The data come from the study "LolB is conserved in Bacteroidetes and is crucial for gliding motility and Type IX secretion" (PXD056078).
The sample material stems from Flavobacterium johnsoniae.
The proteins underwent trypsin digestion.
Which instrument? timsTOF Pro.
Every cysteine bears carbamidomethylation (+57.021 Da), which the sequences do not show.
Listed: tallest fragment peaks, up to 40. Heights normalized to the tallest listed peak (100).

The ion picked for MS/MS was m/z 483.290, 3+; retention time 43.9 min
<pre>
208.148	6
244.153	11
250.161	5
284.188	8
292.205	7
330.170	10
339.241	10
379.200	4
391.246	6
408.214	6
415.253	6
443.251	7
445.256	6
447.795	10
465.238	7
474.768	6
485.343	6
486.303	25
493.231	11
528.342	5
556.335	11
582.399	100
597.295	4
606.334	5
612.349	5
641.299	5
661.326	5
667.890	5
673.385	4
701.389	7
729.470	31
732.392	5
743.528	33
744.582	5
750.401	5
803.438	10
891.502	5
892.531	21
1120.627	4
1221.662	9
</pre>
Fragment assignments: {"y4": 485.34, "y5": 582.40, "y6": 729.47, "y7": 892.53, "y11++": 667.89, "b4": 443.25, "b5": 556.34, "b6-H2O": 701.39, "a4": 415.25, "a5": 528.34, "int. PIK": 339.24, "int. TDIY": 493.23}
First choice: LITDIYFPIKPK (99%)
Elemental formula: C72H114N14O17
Calculated mass: 1446.8486 Da
Matched intensity: 49%
Bonds covered: 6 of 11
Source protein: Polyketide cyclase / dehydrase and lipid transport (SAMN05444388_102329, A0A1M5J055)
Precursor neutral mass: 1446.848 Da
Order taken from the database: I2-D4, I9-K12